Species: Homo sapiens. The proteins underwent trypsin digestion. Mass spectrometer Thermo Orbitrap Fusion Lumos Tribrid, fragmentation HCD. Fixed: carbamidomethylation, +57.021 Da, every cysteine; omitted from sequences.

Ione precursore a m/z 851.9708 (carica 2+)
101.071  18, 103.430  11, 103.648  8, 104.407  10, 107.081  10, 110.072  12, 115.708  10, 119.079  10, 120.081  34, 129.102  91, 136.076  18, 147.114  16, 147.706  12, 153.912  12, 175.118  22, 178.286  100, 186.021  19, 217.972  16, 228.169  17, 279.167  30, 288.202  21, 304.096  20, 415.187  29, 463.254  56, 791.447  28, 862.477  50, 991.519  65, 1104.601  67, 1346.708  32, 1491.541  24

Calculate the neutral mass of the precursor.
A neutral mass of 1701.927 Da follows from (m/z − 1.00728) × 2.

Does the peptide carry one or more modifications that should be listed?
No, there is none to report.

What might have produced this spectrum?
VKEEIIEAFVQELR (confidence 98%)

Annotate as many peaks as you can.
{"175.118": "y1", "288.202": "y2", "791.447": "y6", "862.477": "y7", "991.519": "y8", "1104.601": "y9", "1346.708": "y11", "228.169": "b2", "101.071": "imm Q", "120.081": "imm F"}